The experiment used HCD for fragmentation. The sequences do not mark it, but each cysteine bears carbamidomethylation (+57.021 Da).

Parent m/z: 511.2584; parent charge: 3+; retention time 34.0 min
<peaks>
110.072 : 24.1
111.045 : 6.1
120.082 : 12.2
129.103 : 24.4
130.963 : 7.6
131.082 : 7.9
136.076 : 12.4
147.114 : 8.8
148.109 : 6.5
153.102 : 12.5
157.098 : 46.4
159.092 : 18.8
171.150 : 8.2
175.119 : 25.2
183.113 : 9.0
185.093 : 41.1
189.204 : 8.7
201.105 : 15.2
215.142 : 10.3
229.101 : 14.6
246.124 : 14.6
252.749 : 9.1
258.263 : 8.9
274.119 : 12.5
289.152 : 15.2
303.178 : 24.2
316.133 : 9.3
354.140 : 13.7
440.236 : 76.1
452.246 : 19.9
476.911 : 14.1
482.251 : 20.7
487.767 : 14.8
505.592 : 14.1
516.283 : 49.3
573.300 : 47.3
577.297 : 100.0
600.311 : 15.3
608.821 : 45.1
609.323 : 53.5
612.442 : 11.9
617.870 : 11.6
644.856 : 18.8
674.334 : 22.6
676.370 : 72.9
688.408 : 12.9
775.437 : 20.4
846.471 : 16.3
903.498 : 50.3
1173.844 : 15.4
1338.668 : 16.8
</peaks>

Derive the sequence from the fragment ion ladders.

The precursor, m/z 511.2584 with charge state 3+, has neutral mass 1530.753 Da.

From a start of water plus a proton (19.018), the y ions read from the C-terminal end:
y1 175.119: +156.101 = R
y2 303.178: +128.059 = Q
y3 440.236: +137.058 = H
y4 577.297: +137.061 = H
y5 676.370: +99.073 = V
y6 775.437: +99.067 = V
y7 846.471: +71.034 = A
y8 903.498: +57.027 = G
MH+ minus the last y ion: 628.26 = an unassigned stretch

b-ion series, N-terminus onward, starting at 1.007 (a proton):
b2 185.093: +184.086 = a gap, perhaps P + S
b3 316.133: +131.040 = M

From b 316.133, y 903.498 and the neutral mass: 313.14 = an unassigned stretch

Reading, N- to C-terminus: <184.086>M<313.14>GAVVHHQR (unresolved stretches are given as masses).

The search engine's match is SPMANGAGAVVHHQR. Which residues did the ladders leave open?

184.086 Da is SP, whose residues add up to 184.085.
313.14 Da is ANGA, whose residues add up to 313.139.
Total: 1530.747 Da calculated, 1530.753 Da from the precursor.

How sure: 99%
Peaks accounted for:
- y4, 577.297
- y3, 440.236
- y5, 676.370
- y12++ isotope, 609.323
- y8, 903.498
- y10++, 516.283
- y11++, 573.300
- a2, 157.098
- y12++, 608.821
- b2, 185.093
- y1, 175.119
- y2, 303.178
- H immonium, 110.072
- y13++, 674.334
- y14+++, 482.251
- y6, 775.437
- y8++, 452.246
- y7, 846.471
- y12-NH3++, 600.311
- y4++, 289.152
- internal PM-CO, 201.105
- y9++, 487.767
- internal PM, 229.101
- b3, 316.133